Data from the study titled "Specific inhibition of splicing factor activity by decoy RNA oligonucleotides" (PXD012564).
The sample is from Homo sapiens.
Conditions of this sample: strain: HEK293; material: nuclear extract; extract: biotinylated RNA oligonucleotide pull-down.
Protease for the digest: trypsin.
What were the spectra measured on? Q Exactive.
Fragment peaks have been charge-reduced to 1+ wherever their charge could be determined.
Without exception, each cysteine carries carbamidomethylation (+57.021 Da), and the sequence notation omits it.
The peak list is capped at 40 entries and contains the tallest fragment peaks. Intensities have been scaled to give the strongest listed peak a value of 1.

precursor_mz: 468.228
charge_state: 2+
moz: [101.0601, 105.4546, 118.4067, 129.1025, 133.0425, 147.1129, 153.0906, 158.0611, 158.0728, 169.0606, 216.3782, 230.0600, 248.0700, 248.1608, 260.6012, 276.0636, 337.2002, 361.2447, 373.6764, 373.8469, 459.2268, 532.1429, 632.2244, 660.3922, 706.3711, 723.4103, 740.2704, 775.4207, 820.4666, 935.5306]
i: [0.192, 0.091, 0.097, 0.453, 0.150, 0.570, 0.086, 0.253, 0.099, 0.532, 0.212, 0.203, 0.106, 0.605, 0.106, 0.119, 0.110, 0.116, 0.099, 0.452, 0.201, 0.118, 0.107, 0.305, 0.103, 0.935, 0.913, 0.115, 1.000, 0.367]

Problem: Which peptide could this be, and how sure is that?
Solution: CDDAIITK
Estimated confidence: 99%
Also possible: nothing close

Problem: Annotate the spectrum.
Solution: 147.1129 -> y1, 248.1608 -> y2, 361.2447 -> y3, 660.3922 -> y6, 775.4207 -> y7, 276.0636 -> b2, 129.1025 -> y1-H2O, 133.0425 -> a1, 248.0700 -> a2, 459.2268 -> precursor-H2O²⁺

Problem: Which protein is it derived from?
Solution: Ubiquitin carboxyl-terminal hydrolase 51 (USP51, Q70EK9), residues 680 to 687; number of other genes with the same peptide: 1.

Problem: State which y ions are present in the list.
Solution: y1, y2, y3, y6 and y7.

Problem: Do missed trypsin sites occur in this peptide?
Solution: No, none.

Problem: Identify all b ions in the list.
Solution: b2.